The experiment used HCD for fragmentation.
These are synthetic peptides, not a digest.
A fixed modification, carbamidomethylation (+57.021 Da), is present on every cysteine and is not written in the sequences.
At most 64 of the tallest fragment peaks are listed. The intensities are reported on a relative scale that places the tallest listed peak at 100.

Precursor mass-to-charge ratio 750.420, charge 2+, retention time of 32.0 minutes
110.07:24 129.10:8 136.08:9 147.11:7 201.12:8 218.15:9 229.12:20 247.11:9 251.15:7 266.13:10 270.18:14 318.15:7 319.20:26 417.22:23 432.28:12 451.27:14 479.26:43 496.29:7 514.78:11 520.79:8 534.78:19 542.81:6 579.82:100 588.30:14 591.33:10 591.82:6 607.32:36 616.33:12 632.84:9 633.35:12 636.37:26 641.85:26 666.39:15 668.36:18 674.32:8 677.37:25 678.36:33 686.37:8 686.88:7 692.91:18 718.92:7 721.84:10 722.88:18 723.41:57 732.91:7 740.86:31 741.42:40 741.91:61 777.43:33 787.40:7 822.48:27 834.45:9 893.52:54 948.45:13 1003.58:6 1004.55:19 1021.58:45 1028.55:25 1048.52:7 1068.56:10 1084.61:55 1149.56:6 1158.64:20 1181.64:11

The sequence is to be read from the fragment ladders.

At charge 2+, a precursor m/z of 750.420 gives a neutral mass of 1498.825 Da.

Reading from the C-terminal end, the y series starts at water plus a proton (19.018):
y1 147.11: +128.09 = K
y2 218.15: +71.04 = A
y3 319.20: +101.05 = T
y4 432.28: +113.08 = L/I
y6 666.39: +234.11 = possibly A + Y, or F + S, or H + P (order not shown)
y7 723.41: +57.02 = G
y8 822.48: +99.07 = V
y9 893.52: +71.04 = A
y10 1021.58: +128.06 = Q
y11 1158.64: +137.06 = H
Beyond the last y ion, up to the whole peptide (MH+): 341.19 = unidentified residues

For the b series, read from the N-terminus and start from a proton (1.007):
b2 229.12: +228.11 = possibly D + L/I, or E + V, or M + P (order not shown)
b4 479.26: +250.14 = possibly H + L/I (order not shown)
b5 607.32: +128.06 = Q
b6 678.36: +71.04 = A
b7 777.43: +99.07 = V
b8 834.45: +57.02 = G
b10 1068.56: +234.11 = possibly A + Y, or F + S, or H + P (order not shown)
b11 1181.64: +113.08 = L/I
Taking water and the last b ion from MH+ leaves 300.18 = unidentified residues

From b 229.12, y 1158.64 and the neutral mass: 113.08 = L/I

Combined: <228.11>LHQAVG<234.11>LTAK. These steps give only the mass of each gap. Leu and Ile weigh the same, so both are written L.

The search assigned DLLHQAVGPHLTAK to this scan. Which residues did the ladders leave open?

- DL: calculated 228.111, observed 228.11
- PH: calculated 234.112, observed 234.11
Whole peptide: calculated 1498.826 Da, measured 1498.825.

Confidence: confident, 99%
Annotation: 579.82 y11²⁺, 741.91 parent-NH3²⁺, 723.41 y7, 893.52 y9, 1021.58 y10, 479.26 b4, 741.42 parent-H2O²⁺, 607.32 b5, 678.36 b6, 777.43 b7, 822.48 y8, 641.85 b12²⁺, 319.20 y3, 636.37 y12²⁺, 677.37 b13²⁺, 110.07 immonium H, 229.12 b2, 1158.64 y11, 534.78 b10²⁺, 1004.55 y10-NH3, 692.91 y13²⁺, 668.36 b13-H2O²⁺, 666.39 y6, 451.27 a4, 633.35 b12-H2O²⁺ 13C, 432.28 y4, 1181.64 b11, 591.33 b11²⁺, 266.13 internal HQ, 1068.56 b10, 632.84 b12-H2O²⁺, 834.45 b8, 218.15 y2, 201.12 a2, 129.10 y1-H2O, 147.11 y1, 251.15 internal LH, 1003.58 y10-H2O